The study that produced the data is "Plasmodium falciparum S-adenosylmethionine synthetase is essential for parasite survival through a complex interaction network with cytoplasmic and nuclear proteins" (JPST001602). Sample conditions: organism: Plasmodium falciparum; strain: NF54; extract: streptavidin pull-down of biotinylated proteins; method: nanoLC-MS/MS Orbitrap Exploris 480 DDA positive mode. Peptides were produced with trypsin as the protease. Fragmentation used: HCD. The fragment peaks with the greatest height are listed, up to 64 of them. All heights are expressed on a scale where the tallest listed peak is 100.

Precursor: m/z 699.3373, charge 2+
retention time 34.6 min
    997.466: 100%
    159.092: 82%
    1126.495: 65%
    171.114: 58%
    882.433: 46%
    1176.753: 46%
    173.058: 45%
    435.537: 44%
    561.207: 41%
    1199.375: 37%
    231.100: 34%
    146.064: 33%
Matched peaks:
882.43	y7
997.47	y8
1126.50	y9
171.11	b2
231.10	internal TE
Possible identities:
1. GLTEDMTDLFQK (confidence 90%)
Elemental formula: C60H96N14O22S
Theoretical neutral mass: 1396.6544 Da
Bond coverage: 4 of 11